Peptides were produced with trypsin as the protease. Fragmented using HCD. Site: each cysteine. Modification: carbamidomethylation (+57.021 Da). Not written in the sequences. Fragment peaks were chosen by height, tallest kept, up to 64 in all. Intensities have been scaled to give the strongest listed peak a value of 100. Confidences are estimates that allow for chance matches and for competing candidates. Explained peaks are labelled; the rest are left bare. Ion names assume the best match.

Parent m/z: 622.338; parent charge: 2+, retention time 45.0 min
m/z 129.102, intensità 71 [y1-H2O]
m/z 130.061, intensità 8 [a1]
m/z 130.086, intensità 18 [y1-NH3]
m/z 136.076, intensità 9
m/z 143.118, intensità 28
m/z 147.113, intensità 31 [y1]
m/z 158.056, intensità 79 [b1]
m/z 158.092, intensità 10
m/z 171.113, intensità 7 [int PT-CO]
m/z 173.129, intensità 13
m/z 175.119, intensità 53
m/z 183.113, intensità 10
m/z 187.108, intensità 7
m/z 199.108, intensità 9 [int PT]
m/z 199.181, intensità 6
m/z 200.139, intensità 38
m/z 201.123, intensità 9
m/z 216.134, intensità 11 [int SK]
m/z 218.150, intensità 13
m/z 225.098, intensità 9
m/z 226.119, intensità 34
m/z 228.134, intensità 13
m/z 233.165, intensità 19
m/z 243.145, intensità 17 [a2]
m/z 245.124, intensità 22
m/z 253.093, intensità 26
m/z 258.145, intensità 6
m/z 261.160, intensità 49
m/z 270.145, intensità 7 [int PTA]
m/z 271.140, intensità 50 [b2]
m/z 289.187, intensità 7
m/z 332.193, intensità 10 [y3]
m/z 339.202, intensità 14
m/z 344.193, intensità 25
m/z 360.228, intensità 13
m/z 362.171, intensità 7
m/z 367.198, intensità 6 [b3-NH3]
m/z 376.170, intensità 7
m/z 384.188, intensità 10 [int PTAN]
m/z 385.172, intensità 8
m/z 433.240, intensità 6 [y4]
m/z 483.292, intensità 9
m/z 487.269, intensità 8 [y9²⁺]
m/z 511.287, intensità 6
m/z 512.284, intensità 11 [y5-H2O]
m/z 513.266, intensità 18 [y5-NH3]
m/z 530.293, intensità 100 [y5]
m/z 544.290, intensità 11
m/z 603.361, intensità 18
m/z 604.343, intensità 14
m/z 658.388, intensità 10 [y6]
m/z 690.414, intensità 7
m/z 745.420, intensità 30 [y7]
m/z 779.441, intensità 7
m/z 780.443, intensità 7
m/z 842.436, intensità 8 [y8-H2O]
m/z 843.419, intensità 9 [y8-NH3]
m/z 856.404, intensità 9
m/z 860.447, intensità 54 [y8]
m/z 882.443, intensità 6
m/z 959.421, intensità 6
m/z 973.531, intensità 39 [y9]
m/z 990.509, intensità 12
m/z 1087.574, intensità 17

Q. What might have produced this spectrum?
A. [Carbamyl]-NILDSKPTANK
Est. probability: 0.99